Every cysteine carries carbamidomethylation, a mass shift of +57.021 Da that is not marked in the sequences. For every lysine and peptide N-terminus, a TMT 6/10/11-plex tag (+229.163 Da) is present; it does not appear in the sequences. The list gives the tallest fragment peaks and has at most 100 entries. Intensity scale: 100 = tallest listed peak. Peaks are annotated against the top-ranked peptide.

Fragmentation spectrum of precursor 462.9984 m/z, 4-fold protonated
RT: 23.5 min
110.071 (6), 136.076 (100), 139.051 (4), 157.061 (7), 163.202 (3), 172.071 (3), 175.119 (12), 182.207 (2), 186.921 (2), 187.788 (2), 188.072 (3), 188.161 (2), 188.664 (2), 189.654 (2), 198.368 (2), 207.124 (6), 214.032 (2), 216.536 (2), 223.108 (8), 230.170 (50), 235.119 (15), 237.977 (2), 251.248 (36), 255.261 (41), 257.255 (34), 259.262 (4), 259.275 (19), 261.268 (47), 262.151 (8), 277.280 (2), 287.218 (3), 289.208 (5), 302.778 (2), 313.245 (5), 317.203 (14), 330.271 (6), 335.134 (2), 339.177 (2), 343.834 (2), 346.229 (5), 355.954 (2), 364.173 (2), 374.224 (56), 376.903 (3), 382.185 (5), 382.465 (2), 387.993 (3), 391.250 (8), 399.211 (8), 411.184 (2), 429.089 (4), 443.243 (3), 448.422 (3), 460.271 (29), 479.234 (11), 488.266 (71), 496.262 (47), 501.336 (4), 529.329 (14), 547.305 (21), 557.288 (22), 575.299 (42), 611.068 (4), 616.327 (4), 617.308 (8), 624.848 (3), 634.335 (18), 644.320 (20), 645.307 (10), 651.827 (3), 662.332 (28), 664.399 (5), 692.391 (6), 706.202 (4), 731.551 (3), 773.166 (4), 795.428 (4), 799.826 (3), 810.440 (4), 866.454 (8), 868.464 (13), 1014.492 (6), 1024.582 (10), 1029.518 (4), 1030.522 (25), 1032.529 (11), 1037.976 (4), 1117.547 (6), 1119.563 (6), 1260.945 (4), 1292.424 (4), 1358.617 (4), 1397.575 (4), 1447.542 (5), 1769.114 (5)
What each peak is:
175.119: y1+
262.151: y2+
399.211: y3+
496.262: y4+
1024.582: y7+
317.203: b1+
374.224: b2+
488.266: b3+
575.299: b4+
662.332: b5+
382.185: y3-NH3+
479.234: y4-NH3+
557.288: b4-H2O+
644.320: b5-H2O+
645.307: b5-NH3+
289.208: a1+
346.229: a2+
460.271: a3+
547.305: a4+
634.335: a5+
172.071: int(GN)
207.124: int(PH-CO)
235.119: int(PH)
335.134: int(YGN)
529.329: int(GNK)
692.391: int(YGNK)
110.071: immonium H
136.076: immonium Y
230.170: whole tag
What it could be:
  SGNSSYGNKPHSR: very high, 99%
Matched intensity: 59%
Bond coverage: 10 of 12
Order taken from the database: G7-K9

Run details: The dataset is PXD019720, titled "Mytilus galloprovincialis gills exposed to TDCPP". The material is from Mytilus galloprovincialis. Sample conditions: run type: fraction series; material: gills; mixed conditions: control, solvent control (acetone) and TDCPP 10 µg/L at 7 and 28 days; extract: high pH reversed-phase peptide fraction; fraction: fraction 8. enzyme=trypsin. Run on LTQ Orbitrap Elite.